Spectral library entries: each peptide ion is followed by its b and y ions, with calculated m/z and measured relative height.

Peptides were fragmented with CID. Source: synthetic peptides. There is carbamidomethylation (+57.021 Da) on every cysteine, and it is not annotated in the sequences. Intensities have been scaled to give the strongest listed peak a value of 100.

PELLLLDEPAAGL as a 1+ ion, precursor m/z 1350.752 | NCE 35
428.2504 ... 5% y5, 453.2708 ... 9% b4
566.3548 ... 26% b5, 672.3199 ... 1% y7
679.4389 ... 39% b6, 785.4039 ... 12% y8
794.4658 ... 42% b7, 898.4880 ... 13% y9
923.5084 ... 67% b8, 1011.5721 ... 6% y10
1020.5612 ... 5% b9, 1091.5983 ... 24% b10
1124.6561 ... 4% y11, 1162.6354 ... 100% b11
1219.6569 ... 32% b12

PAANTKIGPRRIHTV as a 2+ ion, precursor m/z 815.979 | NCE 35
240.1343 ... 4% b3, 354.1772 ... 7% b4
356.1928 ... 5% y3, 425.7427 ... 2% b9++
455.2249 ... 4% b5, 469.2769 ... 9% y4
581.8438 ... 28% b11++, 583.3198 ... 21% b6
588.8698 ... 12% y10++, 625.3780 ... 37% y5
638.3859 ... 12% b12++, 639.3937 ... 12% y11++
696.4039 ... 21% b7, 706.9153 ... 51% b13++
731.9337 ... 16% y13++, 753.4254 ... 7% b8
757.4391 ... 100% b14++, 767.4523 ... 51% y14++
781.4791 ... 11% y6, 878.5319 ... 5% y7
935.5533 ... 16% y8, 1006.5792 ... 21% b10
1048.6375 ... 9% y9, 1162.6803 ... 11% b11
1275.7644 ... 4% b12

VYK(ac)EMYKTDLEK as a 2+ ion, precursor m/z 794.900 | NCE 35
263.1390 ... 8% b2, 276.1554 ... 4% y2
389.2395 ... 23% y3, 433.2445 ... 39% b3
448.7398 ... 3% y7++, 492.7466 ... 2% b7++
504.2664 ... 14% y4, 514.2601 ... 2% y8++
543.2704 ... 3% b8++, 562.2872 ... 18% b4
578.7814 ... 2% y9++, 600.7839 ... 3% b9++
605.3141 ... 29% y5, 657.3259 ... 2% b10++
663.8341 ... 100% y10++, 693.3276 ... 13% b5
721.8472 ... 4% b11++, 733.4091 ... 44% y6
745.3658 ... 70% y11++, 856.3909 ... 20% b6
896.4724 ... 66% y7, 984.4859 ... 10% b7
1027.5128 ... 75% y8, 1085.5336 ... 17% b8
1156.5554 ... 94% y9, 1200.5605 ... 54% b9
1313.6447 ... 23% b10, 1326.6610 ... 37% y10
1442.6873 ... 32% b11

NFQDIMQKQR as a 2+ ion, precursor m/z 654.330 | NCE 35
262.1186 ... 13% b2, 303.1775 ... 32% y2
390.1772 ... 23% b3, 402.2314 ... 10% y6++
431.2725 ... 35% y3, 505.2041 ... 35% b4
523.7742 ... 55% y8++, 559.3311 ... 45% y4
567.2740 ... 6% b9++, 597.3084 ... 71% y9++
618.2882 ... 26% b5, 690.3716 ... 100% y5
749.3287 ... 10% b6, 803.4556 ... 84% y6
877.3873 ... 10% b7, 918.4825 ... 100% y7
1005.4822 ... 6% b8, 1046.5411 ... 58% y8
1133.5408 ... 19% b9

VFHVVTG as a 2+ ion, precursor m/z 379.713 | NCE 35
177.0870 ... 63% y2, 247.1441 ... 2% b2
276.1554 ... 4% y3, 291.6736 ... 3% b5++
330.1792 ... 1% y6++, 342.1974 ... 76% b6++
384.2030 ... 3% b3, 483.2714 ... 17% b4
512.2827 ... 4% y5, 582.3398 ... 100% b5
659.3511 ... 3% y6, 683.3875 ... 20% b6

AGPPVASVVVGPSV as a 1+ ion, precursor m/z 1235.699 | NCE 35
422.2398 ... 12% b5, 458.2609 ... 4% y5
493.2769 ... 10% b6, 557.3293 ... 11% y6
580.3090 ... 3% b7, 656.3978 ... 4% y7
679.3774 ... 30% b8, 743.4298 ... 9% y8
778.4457 ... 81% b9, 814.4669 ... 6% y9
1107.6409 ... 70% y12, 1118.6205 ... 100% b13